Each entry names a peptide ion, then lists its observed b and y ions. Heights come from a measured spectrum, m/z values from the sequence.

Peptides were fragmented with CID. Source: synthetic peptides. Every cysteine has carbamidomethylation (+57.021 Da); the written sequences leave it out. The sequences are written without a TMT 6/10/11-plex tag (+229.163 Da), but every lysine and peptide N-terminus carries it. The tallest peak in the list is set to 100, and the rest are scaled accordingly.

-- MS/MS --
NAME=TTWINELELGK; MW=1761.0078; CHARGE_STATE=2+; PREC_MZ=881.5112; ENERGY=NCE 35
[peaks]
	331.218 / 14 "b(1)"
	376.276 / 16 "y(1)"
	432.266 / 31 "b(2)"
	433.297 / 52 "y(2)"
	546.381 / 70 "y(3)"
	618.345 / 56 "b(3)"
	675.424 / 46 "y(4)"
	731.429 / 50 "b(4)"
	788.508 / 57 "y(5)"
	845.472 / 33 "b(5)"
	917.551 / 23 "y(6)"
	974.514 / 59 "b(6)"
	1031.593 / 100 "y(7)"
	1087.599 / 36 "b(7)"
	1144.677 / 53 "y(8)"
	1216.641 / 64 "b(8)"
	1329.725 / 33 "b(9)"
	1330.757 / 47 "y(9)"
	1386.747 / 9 "b(10)"
	1431.804 / 28 "y(10)"

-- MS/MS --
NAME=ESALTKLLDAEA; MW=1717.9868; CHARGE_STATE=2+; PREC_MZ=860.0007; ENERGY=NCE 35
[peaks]
	517.282 / 2 "b(3)"
	545.321 / 6 "y(8)^2+"
	601.381 / 10 "b(7)^2+"
	601.863 / 4 "y(9)^2+"
	630.366 / 2 "b(4)"
	657.924 / 11 "b(8)^2+"
	715.437 / 100 "b(9)^2+"
	731.414 / 2 "b(5)"
	750.956 / 18 "b(10)^2+"
	815.477 / 49 "b(11)^2+"
	988.588 / 2 "y(7)"
	1088.672 / 1 "b(6)"
	1089.635 / 3 "y(8)"
	1201.756 / 2 "b(7)"
	1202.719 / 2 "y(9)"
	1273.756 / 1 "y(10)"

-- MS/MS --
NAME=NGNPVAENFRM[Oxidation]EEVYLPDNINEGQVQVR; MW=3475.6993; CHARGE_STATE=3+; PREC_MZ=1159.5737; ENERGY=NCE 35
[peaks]
	515.278 / 31 "b(3)"
	612.330 / 8 "b(4)"
	664.849 / 15 "b(10)^2+"
	684.847 / 8 "y(12)^2+"
	686.394 / 46 "y(6)"
	711.399 / 15 "b(5)"
	782.436 / 15 "b(6)"
	802.888 / 8 "b(12)^2+"
	815.437 / 8 "y(7)"
	867.409 / 23 "b(13)^2+"
	911.478 / 23 "b(7)"
	916.944 / 15 "b(14)^2+"
	929.480 / 23 "y(8)"
	998.475 / 62 "b(15)^2+"
	1025.521 / 15 "b(8)"
	1042.564 / 15 "y(9)"
	1055.017 / 69 "b(16)^2+"
	1103.544 / 8 "b(17)^2+"
	1271.634 / 8 "y(11)"
	1274.621 / 8 "b(20)^2+"
	1283.621 / 15 "y(21)^2+"
	1368.687 / 100 "y(12)"
	1481.771 / 31 "y(13)"
	1644.834 / 8 "y(14)"
	1651.801 / 8 "b(27)^2+"
	1743.902 / 8 "y(15)"

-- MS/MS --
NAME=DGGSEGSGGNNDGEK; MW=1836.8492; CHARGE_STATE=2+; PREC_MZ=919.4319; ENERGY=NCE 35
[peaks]
	345.197 / 10 "b(1)"
	376.276 / 15 "y(1)"
	459.240 / 5 "b(3)"
	505.318 / 2 "y(2)"
	546.272 / 10 "b(4)"
	562.340 / 100 "y(3)"
	675.315 / 24 "b(5)"
	677.367 / 7 "y(4)"
	690.315 / 2 "y(12)^2+"
	718.826 / 2 "y(13)^2+"
	732.336 / 6 "b(6)"
	747.337 / 6 "y(14)^2+"
	791.410 / 17 "y(5)"
	819.368 / 10 "b(7)"
	876.390 / 12 "b(8)"
	933.411 / 4 "b(9)"
	962.474 / 2 "y(7)"
	1019.496 / 16 "y(8)"
	1047.454 / 5 "b(10)"
	1106.528 / 5 "y(9)"
	1161.497 / 3 "b(11)"
	1163.549 / 27 "y(10)"
	1276.524 / 100 "b(12)"
	1292.592 / 1 "y(11)"
	1333.545 / 2 "b(13)"
	1379.624 / 4 "y(12)"
	1436.645 / 2 "y(13)"
	1462.588 / 6 "b(14)"
	1493.667 / 26 "y(14)"

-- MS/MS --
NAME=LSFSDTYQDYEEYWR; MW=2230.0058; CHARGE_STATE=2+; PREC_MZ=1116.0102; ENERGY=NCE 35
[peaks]
	343.254 / 7 "b(1)"
	361.198 / 2 "y(2)"
	430.286 / 8 "b(2)"
	524.262 / 14 "y(3)"
	577.355 / 8 "b(3)"
	594.751 / 1 "y(8)^2+"
	653.304 / 15 "y(4)"
	664.387 / 6 "b(4)"
	779.414 / 74 "b(5)"
	782.347 / 7 "y(5)"
	880.461 / 9 "b(6)"
	944.887 / 2 "y(14)^2+"
	945.410 / 100 "y(6)"
	1043.525 / 13 "b(7)"
	1060.437 / 11 "y(7)"
	1171.583 / 14 "b(8)"
	1188.496 / 12 "y(8)"
	1286.610 / 87 "b(9)"
	1351.559 / 11 "y(9)"
	1449.674 / 10 "b(10)"
	1452.607 / 87 "y(10)"
	1567.634 / 10 "y(11)"
	1578.716 / 20 "b(11)"
	1654.666 / 17 "y(12)"
	1707.759 / 17 "b(12)"
	1801.734 / 10 "y(13)"
	1870.822 / 10 "b(13)"
	1888.766 / 25 "y(14)"